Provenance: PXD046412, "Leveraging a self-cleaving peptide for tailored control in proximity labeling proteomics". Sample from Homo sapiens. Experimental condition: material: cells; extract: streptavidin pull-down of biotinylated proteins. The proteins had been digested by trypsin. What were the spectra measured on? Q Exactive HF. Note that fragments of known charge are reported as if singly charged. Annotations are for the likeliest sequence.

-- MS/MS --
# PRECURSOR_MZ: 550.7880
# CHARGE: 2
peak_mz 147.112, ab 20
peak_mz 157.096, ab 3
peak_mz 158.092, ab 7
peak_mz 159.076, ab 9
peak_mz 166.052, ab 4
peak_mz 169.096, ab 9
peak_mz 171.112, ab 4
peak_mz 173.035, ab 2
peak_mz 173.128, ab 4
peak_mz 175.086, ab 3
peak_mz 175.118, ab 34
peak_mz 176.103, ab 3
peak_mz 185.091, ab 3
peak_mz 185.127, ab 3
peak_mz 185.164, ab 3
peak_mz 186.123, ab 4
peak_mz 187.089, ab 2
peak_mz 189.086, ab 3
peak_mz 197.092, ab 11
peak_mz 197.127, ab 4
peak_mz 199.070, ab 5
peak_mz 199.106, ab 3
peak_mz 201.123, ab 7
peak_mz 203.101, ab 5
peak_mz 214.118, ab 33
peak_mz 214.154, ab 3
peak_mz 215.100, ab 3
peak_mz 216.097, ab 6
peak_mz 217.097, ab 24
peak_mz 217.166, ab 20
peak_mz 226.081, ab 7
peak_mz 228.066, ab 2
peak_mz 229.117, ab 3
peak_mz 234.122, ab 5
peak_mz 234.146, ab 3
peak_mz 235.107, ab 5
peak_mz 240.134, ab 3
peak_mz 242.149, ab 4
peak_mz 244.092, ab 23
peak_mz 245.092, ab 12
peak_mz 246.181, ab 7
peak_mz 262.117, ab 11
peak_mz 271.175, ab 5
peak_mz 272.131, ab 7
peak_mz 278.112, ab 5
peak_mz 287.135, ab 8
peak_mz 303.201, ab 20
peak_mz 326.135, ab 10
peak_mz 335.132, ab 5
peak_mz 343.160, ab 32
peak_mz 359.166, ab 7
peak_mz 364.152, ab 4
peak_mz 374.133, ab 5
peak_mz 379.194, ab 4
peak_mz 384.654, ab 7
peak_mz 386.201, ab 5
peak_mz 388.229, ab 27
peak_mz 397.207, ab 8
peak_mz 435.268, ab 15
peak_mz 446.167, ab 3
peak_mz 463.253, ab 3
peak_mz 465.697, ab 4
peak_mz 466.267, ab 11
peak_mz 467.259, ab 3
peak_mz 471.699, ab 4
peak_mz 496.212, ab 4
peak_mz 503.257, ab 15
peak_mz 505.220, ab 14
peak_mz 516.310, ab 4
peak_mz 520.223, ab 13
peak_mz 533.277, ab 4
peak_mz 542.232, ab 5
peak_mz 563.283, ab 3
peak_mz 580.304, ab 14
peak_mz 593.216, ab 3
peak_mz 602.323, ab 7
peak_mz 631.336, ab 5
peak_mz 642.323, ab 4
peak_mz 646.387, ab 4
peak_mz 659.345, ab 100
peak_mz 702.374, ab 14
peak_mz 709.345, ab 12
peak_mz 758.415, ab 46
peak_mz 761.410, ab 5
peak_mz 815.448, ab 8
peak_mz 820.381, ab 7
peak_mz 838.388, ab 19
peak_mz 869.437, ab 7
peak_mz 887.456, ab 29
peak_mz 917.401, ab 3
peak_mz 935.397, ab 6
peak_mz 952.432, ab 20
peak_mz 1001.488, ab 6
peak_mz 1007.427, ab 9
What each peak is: 175.118 y1 | 388.229 y3 | 503.257 y4 | 602.323 y5 | 659.345 y6 | 758.415 y7 | 887.456 y8 | 214.118 b2 | 343.160 b3 | 158.092 y1-NH3 | 272.131 y2-NH3 | 642.323 y6-NH3 | 869.437 y8-H2O | 197.092 b2-NH3 | 326.135 b3-NH3 | 580.304 b6-H2O | 186.123 a2 | 157.096 VG internal | 201.123 EV-CO internal | 215.100 VD internal | 216.097 NE-CO internal | 226.081 NE-H2O internal | 229.117 EV internal | 244.092 NE internal
Possible identities:
  VNEVGVDVNR (prob. 99%)
Monoisotopic mass: 1099.5622 Da | Bonds covered: 7 of 9 | Protein match: Transcription elongation factor SPT6 (SUPT6H, Q7KZ85) | Protein positions: 966-975 | Protein's organism: Homo sapiens | Order not shown by the fragments: V1-N2, V8-N9